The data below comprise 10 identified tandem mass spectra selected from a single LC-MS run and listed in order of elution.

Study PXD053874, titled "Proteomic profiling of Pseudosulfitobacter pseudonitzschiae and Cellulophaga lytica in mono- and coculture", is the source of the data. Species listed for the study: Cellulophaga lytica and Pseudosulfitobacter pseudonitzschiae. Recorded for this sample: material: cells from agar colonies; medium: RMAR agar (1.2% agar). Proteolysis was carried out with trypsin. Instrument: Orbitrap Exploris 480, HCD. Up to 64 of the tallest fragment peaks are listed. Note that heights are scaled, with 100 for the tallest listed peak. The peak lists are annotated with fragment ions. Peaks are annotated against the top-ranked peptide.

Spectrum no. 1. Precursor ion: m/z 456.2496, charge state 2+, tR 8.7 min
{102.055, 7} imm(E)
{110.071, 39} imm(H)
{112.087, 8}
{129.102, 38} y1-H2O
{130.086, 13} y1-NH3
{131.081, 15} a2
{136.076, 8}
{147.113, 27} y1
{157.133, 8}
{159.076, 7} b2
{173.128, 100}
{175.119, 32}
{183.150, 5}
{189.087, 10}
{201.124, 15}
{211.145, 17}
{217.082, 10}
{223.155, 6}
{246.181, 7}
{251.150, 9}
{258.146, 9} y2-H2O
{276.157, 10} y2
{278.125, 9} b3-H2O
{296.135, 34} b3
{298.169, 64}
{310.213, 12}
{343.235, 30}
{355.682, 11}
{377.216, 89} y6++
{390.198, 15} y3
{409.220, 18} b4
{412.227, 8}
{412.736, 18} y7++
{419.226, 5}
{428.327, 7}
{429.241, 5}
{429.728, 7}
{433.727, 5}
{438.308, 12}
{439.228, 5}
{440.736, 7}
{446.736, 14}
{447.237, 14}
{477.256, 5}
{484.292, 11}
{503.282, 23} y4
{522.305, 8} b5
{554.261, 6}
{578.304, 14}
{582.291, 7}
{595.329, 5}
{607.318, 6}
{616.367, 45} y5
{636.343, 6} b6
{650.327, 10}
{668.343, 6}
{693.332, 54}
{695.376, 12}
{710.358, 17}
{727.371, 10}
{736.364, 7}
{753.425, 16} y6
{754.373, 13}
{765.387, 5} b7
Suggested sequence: SAHLINEK
Confidence: probable

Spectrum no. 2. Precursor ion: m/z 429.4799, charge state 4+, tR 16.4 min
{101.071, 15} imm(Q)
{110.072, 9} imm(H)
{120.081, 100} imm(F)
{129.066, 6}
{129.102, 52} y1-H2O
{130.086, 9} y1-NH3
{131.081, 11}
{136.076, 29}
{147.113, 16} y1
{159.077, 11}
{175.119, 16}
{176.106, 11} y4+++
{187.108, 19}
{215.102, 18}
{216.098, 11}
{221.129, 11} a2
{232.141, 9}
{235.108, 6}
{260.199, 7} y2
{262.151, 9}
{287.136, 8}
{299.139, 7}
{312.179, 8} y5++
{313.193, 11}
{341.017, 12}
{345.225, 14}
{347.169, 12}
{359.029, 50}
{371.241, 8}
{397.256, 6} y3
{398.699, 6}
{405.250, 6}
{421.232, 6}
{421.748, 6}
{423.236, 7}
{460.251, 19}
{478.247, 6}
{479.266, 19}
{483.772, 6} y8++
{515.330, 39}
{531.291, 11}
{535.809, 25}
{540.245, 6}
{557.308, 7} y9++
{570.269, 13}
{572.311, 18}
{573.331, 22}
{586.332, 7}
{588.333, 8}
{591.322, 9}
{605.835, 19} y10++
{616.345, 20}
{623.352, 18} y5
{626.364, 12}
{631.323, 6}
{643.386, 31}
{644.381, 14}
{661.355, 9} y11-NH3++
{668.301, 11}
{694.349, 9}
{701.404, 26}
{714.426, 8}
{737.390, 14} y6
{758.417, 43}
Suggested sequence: FTQQPFTKNPEHLK
Confidence: confident
Likely also present: TGGALLGDR (2+, m/z 430.24): 159.077 = b2, 175.119 = y1, 216.098 = b3, 287.136 = b4, 347.169 = y3, 460.251 = y4, 758.417 = y8

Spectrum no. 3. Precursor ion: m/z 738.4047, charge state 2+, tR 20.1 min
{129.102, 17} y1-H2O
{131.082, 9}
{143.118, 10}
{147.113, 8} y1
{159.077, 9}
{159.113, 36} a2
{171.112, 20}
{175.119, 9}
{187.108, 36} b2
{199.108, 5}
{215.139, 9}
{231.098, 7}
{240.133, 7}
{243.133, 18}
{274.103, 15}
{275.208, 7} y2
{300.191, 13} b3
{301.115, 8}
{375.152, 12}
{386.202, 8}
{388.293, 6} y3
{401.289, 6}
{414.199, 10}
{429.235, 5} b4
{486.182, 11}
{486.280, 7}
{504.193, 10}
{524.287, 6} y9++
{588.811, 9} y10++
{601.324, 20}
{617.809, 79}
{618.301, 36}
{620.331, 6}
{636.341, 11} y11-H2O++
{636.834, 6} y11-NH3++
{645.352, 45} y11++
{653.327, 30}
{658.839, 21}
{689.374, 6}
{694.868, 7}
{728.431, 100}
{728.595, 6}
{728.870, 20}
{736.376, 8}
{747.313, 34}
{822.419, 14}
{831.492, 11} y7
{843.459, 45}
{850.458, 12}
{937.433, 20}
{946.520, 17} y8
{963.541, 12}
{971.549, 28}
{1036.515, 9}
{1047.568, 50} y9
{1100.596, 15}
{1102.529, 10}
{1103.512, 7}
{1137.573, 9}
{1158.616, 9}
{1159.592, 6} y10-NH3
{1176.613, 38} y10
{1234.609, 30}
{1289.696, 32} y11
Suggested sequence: SVLETDNVTELKK
Confidence: confident
Likely also present: SADTEKDPTEILR (2+, m/z 737.87): 159.077 = b2, 175.119 = y1, 274.103 = b3, 375.152 = b4, 401.289 = y3, 504.193 = b5, 728.431 = y6, 747.313 = b7, 843.459 = y7, 971.549 = y8, 1100.596 = y9

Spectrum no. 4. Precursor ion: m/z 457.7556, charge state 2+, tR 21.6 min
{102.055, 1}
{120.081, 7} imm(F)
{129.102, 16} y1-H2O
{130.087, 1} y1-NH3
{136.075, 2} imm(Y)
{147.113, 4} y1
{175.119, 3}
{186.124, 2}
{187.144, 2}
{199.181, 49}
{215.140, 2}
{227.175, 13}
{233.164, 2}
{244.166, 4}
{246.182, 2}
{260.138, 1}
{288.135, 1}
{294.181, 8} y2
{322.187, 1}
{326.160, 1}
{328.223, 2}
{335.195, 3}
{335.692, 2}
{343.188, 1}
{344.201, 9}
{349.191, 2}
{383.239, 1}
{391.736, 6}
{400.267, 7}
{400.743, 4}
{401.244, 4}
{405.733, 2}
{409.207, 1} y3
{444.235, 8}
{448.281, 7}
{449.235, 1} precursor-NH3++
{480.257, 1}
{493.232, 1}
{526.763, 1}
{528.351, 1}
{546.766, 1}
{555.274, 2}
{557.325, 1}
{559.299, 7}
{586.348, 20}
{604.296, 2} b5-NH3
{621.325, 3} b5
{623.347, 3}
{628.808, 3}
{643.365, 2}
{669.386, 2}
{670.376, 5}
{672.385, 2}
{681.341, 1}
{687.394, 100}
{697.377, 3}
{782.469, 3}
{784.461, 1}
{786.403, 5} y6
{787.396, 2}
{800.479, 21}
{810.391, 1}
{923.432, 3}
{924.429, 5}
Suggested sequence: KYTLDFK
Confidence: probable

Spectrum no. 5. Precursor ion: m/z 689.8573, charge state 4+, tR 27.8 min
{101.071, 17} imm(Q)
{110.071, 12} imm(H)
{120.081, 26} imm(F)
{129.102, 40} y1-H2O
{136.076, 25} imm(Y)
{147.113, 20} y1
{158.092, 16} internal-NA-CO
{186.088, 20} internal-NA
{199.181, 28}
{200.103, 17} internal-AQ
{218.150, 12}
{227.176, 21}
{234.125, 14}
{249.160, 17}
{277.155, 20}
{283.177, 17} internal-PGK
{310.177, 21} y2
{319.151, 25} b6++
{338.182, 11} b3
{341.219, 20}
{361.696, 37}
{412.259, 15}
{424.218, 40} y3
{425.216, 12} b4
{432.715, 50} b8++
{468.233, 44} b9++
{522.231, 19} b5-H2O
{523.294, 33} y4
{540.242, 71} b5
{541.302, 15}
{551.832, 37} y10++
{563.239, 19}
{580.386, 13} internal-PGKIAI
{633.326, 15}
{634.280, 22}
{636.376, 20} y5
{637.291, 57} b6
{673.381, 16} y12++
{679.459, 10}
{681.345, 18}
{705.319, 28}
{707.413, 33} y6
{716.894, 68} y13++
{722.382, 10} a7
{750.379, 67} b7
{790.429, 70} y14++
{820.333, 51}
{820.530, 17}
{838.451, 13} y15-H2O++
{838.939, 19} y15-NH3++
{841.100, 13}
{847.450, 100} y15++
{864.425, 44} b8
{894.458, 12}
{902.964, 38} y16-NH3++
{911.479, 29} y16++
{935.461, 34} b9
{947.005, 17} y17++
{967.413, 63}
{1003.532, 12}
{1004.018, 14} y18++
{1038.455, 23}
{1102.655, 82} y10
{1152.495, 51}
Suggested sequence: VTHSDPLNAQNFSNEPGKIAIVNYK
Confidence: confident

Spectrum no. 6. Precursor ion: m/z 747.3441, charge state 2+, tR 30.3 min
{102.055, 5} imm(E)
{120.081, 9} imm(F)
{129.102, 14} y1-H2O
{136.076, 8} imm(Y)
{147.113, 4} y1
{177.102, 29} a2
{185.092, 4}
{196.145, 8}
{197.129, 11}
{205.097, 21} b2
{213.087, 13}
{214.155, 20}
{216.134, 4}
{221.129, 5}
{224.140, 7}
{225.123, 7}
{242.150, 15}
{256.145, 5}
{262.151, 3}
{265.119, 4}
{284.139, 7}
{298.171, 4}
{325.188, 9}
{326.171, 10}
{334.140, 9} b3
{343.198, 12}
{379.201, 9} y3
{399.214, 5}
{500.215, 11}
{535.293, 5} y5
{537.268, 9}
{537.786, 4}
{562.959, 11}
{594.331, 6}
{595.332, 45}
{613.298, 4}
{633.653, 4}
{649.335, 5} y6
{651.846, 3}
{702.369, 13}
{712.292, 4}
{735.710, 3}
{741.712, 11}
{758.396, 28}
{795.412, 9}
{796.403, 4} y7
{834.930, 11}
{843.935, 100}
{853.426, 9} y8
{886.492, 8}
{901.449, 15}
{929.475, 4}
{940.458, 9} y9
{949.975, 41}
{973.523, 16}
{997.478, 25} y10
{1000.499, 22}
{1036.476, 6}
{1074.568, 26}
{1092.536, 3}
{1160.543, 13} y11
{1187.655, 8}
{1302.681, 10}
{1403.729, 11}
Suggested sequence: GFEYGSGFNGVTMK
Confidence: confident
Likely also present: QLTPDPWTDITSKYPVHSR (3+, m/z 747.72): 242.150 = b2, 262.151 = y2, 343.198 = b3, 595.332 = y5, 758.396 = y6, 886.492 = y7, 973.523 = y8, 1074.568 = y9, 1187.655 = y10, 1302.681 = y11, 1403.729 = y12

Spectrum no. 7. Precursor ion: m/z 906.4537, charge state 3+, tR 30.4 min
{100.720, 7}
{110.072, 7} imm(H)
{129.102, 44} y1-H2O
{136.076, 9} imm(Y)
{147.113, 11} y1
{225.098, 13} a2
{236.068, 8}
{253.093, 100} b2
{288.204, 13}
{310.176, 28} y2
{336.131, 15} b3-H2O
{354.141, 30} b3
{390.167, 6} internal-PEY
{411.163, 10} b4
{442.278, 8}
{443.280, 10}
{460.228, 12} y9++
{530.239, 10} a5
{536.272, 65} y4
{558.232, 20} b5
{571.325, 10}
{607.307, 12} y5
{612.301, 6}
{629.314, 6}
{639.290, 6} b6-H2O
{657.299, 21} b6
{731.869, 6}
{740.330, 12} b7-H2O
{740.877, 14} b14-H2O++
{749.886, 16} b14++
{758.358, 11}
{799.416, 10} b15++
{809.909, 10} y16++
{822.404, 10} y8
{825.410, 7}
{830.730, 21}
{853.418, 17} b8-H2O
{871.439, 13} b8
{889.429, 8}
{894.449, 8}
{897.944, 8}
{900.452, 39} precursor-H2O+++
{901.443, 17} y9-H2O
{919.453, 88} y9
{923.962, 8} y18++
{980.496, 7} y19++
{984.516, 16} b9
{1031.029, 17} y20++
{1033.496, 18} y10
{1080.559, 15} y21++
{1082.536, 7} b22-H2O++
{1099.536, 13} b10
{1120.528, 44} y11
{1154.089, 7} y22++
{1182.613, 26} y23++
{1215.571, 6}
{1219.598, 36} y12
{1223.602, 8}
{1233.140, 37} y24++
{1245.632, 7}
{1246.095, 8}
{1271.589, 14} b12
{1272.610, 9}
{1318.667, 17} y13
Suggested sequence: DHTGFVTILDGDKVVSNPGGTAPEYK
Confidence: confident

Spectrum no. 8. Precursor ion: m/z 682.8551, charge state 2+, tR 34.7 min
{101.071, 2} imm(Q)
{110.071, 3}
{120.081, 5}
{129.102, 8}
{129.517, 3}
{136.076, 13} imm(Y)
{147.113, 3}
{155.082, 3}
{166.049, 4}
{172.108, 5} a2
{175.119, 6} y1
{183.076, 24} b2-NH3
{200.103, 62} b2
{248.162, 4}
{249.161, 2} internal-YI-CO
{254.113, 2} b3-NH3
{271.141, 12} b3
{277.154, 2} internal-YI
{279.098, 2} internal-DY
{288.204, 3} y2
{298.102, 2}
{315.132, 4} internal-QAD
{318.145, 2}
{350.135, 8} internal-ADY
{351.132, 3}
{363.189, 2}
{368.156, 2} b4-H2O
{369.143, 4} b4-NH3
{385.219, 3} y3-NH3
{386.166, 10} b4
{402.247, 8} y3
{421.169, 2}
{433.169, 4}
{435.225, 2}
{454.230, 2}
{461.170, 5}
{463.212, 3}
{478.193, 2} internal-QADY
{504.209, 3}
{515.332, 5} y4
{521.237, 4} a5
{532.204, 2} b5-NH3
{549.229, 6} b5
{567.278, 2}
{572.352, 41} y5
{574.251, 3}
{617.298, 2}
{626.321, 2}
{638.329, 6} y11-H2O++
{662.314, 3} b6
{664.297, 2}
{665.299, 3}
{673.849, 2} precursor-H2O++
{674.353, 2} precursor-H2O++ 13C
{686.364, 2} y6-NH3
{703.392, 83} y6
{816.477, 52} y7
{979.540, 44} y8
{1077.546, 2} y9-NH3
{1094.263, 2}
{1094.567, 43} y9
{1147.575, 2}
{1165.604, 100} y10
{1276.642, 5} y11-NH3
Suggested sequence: AQADYIMGLNLR
Confidence: confident

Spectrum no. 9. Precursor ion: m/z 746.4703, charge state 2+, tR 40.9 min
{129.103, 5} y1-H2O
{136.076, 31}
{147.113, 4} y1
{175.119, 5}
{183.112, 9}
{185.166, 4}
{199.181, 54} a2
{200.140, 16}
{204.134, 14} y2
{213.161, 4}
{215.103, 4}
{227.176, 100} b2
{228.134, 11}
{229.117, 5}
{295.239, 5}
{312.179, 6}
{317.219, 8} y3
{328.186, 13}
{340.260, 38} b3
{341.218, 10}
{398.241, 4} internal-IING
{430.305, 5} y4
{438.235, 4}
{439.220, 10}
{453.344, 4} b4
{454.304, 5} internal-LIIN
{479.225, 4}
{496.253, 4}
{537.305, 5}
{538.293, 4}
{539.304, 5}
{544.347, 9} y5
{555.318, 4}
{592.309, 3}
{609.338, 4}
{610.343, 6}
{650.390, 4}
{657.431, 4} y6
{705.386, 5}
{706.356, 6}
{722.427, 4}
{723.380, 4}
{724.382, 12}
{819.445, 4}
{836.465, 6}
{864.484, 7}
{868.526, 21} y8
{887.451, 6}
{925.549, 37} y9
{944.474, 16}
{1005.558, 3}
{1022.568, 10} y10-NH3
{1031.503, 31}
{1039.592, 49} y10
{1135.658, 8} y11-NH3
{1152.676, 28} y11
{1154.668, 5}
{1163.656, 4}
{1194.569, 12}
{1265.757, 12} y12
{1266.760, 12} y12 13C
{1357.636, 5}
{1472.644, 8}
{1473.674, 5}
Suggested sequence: ILIINGPNLNLLGK
Confidence: confident
Likely also present: QVLDVIVDYYSGYNANIHR (3+, m/z 747.05): 175.119 = y1, 228.134 = b2, 312.179 = y2, 341.218 = b3, 539.304 = y4, 555.318 = b5, 610.343 = y5, 724.382 = y6, 887.451 = y7, 944.474 = y8, 1031.503 = y9, 1194.569 = y10, 1357.636 = y11

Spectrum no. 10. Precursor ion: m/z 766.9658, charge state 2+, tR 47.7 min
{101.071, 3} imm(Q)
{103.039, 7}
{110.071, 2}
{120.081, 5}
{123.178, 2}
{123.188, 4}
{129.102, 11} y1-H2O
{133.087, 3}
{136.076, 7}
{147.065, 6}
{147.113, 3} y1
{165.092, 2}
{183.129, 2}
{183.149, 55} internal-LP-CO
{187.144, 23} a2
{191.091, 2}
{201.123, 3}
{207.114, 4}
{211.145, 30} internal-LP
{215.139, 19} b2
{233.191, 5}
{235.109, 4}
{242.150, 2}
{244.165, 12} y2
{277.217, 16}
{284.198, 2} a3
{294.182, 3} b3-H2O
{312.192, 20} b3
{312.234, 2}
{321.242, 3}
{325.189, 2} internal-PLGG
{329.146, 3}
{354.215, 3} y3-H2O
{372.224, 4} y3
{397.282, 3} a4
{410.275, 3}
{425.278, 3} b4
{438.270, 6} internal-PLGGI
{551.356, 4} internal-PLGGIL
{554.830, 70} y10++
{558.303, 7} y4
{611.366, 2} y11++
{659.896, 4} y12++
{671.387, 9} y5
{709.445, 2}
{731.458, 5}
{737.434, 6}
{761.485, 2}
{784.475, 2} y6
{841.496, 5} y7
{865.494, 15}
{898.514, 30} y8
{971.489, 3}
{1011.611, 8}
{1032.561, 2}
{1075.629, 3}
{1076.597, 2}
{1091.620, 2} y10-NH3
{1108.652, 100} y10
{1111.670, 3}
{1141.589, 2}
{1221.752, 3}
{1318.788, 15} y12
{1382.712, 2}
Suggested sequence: TLPIPLGGILWQPK
Confidence: confident